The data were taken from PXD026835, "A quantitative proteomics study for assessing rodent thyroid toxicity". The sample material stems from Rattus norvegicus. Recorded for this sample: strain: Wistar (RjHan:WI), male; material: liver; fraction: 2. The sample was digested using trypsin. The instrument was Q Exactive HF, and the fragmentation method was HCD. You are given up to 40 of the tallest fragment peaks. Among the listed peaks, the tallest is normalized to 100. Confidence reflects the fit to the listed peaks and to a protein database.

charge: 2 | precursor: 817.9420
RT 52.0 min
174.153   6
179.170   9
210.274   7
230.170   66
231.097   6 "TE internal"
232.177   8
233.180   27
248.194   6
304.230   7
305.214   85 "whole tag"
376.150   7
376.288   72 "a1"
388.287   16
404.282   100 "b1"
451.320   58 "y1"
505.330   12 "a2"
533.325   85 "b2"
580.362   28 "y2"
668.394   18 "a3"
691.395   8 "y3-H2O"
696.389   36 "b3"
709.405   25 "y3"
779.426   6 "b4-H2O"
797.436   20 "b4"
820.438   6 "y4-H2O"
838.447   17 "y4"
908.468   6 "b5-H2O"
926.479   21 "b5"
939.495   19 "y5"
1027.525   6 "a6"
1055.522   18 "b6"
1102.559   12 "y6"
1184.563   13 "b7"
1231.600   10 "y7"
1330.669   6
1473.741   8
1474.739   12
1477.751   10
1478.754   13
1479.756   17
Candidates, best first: {"(tmtpro)-VEYTEEEK(tmtpro)": "99%"}
Molecular formula: C60[13C]14H117N11[15N]4O25
Monoisotopic mass: 1633.8696 Da
Precursor error: -0.1 ppm
Source protein: Phenylalanine-4-hydroxylase (Pah, P04176)
Organism: Rattus norvegicus
Measured neutral mass: 1633.869 Da
Order not fixed by the main ion series: none